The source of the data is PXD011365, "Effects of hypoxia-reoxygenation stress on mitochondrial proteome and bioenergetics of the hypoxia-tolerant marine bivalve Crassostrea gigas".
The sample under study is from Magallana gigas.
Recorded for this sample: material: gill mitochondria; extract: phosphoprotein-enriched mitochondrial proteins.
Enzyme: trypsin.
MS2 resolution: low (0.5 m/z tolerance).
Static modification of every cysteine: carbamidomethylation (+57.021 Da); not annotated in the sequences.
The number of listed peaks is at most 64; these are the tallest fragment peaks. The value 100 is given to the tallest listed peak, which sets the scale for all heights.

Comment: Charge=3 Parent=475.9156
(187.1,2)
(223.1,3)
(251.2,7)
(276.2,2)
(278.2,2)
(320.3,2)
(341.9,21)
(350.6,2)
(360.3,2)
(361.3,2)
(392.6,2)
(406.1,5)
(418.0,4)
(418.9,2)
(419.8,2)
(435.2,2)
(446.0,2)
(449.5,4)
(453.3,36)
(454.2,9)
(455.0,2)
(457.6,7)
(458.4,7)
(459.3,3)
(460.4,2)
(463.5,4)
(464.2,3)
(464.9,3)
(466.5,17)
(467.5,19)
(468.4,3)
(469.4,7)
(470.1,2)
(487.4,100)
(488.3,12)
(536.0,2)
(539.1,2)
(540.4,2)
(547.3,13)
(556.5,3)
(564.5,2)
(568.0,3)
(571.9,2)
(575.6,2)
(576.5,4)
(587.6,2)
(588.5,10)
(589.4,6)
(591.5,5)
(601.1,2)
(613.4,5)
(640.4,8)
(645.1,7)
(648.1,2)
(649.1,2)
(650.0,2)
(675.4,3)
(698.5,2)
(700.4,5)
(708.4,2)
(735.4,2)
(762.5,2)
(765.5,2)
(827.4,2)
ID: HLSDLREEVAEK
Chance of being right: 0.99
Monoisotopic mass: 1424.7260 Da; Precursor error: -0.7 ppm; Intensity explained: 40%; Backbone bonds with an ion: 3 of 11; Observed mass: 1424.725 Da; Order not shown by the fragments: H1-L2, S3-D4, L5-A10, E11-K12
Fragment ions: [(276.2, "y2"), (487.4, "y8 2+"), (588.5, "y10 2+"), (251.2, "b2"), (453.3, "b4"), (223.1, "a2"), (454.2, "b4 M+1")]